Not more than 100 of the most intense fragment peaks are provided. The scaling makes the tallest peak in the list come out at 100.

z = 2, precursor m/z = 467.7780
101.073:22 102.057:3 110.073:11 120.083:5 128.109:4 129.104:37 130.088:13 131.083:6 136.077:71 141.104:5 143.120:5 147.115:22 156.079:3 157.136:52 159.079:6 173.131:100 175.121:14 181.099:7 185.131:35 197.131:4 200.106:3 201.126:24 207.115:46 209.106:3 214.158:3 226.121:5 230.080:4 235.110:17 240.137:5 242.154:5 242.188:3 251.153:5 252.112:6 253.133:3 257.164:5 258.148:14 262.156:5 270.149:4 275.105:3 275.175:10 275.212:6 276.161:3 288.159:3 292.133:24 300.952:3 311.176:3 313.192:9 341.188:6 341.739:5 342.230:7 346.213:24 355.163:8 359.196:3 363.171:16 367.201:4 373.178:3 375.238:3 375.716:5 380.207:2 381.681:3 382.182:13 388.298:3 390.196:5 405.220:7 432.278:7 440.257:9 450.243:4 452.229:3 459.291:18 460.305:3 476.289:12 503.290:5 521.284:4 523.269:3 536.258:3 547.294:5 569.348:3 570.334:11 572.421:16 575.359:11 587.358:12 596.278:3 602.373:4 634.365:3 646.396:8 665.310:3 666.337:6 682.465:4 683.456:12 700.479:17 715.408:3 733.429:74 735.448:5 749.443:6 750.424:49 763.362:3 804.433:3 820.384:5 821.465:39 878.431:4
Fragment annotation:
136.077: Imm-Y
157.136: a2
750.424: y6
821.465: y7
129.104: y1-H2O
185.131: b2
346.213: y3
101.073: Imm-Q
147.115: y1
363.171: AYQ internal
258.148: y2-NH3
130.088: y1-NH3
587.358: y5
570.334: y5-NH3
275.175: y2
313.192: QIA internal
405.220: YQI internal
257.164: y2-H2O
375.716: y6 2+
367.201: y6-NH3 2+
804.433: y7-NH3
Best match: IAYQIAQK [99%]
Mass error: +14.0 ppm
Bond coverage: 6 of 7
Precursor neutral mass: 933.541 Da

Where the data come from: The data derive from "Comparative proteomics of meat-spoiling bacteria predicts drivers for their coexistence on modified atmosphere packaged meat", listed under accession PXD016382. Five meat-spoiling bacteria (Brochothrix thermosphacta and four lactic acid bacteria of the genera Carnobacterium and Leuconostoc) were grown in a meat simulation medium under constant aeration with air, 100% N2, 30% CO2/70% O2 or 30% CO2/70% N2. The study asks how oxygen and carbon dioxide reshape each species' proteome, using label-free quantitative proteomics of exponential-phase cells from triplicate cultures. Recorded for this sample: material: bacterial cells; medium: meat simulation medium; time: exponential growth phase. Cleavage enzyme: trypsin. Precursors were fragmented using HCD; instrument: Q Exactive HF-X.